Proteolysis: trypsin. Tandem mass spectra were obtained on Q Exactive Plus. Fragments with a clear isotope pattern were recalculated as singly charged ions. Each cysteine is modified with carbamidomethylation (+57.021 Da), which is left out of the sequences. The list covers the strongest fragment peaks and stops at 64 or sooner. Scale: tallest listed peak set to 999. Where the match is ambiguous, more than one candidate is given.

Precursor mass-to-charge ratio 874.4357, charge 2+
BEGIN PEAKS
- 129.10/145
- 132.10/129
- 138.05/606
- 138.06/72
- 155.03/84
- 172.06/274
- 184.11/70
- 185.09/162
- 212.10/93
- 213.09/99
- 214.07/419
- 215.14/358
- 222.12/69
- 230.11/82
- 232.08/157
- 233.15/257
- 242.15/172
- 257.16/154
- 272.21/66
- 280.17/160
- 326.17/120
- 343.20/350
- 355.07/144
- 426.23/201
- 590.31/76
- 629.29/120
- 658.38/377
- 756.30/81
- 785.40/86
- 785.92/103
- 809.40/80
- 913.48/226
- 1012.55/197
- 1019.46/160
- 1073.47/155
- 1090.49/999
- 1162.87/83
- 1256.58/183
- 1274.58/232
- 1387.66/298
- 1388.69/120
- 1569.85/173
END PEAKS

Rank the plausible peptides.
- KQWFGQEDAPSLQTL [firm]

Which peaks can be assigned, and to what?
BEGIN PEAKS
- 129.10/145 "?"
- 132.10/129 "y1"
- 138.05/606 "?"
- 138.06/72 "?"
- 155.03/84 "?"
- 172.06/274 "?"
- 184.11/70 "?"
- 185.09/162 "int(PS)"
- 212.10/93 "int(QT-H2O)"
- 213.09/99 "?"
- 214.07/419 "?"
- 215.14/358 "y2-H2O"
- 222.12/69 "?"
- 230.11/82 "int(QT)"
- 232.08/157 "?"
- 233.15/257 "y2"
- 242.15/172 "int(LQ)"
- 257.16/154 "b2"
- 272.21/66 "?"
- 280.17/160 "?"
- 326.17/120 "?"
- 343.20/350 "y3-H2O"
- 355.07/144 "?"
- 426.23/201 "int(PSLQ)"
- 590.31/76 "b4"
- 629.29/120 "?"
- 658.38/377 "y6"
- 756.30/81 "?"
- 785.40/86 "?"
- 785.92/103 "?"
- 809.40/80 "?"
- 913.48/226 "?"
- 1012.55/197 "?"
- 1019.46/160 "b8"
- 1073.47/155 "b9-NH3"
- 1090.49/999 "b9"
- 1162.87/83 "?"
- 1256.58/183 "?"
- 1274.58/232 "b11"
- 1387.66/298 "b12"
- 1388.69/120 "?"
- 1569.85/173 "?"
END PEAKS

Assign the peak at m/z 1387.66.
At m/z 1387.66: b12, corresponding to the first 12 residues (KQWFGQEDAPSL), charge 1+.

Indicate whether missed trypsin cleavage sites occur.
The count is 1, after K1.